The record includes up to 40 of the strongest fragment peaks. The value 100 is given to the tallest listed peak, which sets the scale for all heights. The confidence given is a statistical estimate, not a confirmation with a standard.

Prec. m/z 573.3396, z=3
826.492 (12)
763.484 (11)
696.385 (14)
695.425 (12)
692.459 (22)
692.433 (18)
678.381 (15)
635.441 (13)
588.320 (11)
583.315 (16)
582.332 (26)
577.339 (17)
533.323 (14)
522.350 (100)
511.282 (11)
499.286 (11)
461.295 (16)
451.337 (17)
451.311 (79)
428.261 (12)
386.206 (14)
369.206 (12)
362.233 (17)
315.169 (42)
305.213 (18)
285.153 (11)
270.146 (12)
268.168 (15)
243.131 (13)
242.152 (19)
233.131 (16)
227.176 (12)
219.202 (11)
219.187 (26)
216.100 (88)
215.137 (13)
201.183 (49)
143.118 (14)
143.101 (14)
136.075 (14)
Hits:
  TNVALTLLEAGLAK[iTRAQ8plex] (confidence 99%)
Elemental formula: C70[13C]7H136N19[15N]O23; Calculated mass: 1717.0292 Da; Error: -18.8 ppm; Intensity explained: 62%; Precursor neutral mass: 1716.997 Da; Order taken from the database: T1-N2, T6-L8
Fragment matches:
522.350 y2
216.100 b2
451.311 y1
315.169 b3
582.332 b6-H2O
692.459 y4
242.152 int AGL
305.213 tag ion
583.315 b6-NH3
696.385 b7-NH3
386.206 b4
243.131 int LE
215.137 int LT
635.441 y3
695.425 b7-H2O
826.492 b8
227.176 int LL
285.153 int NVA
763.484 y5
499.286 b5

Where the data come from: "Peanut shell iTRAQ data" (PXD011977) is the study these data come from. The sample is from Arachis hypogaea. Sample details: run type: fraction series; material: shell; extract: high-pH reversed-phase peptide fraction; itraq channels: mixed treatment conditions. The sample was digested using trypsin. Data were collected on TripleTOF 5600.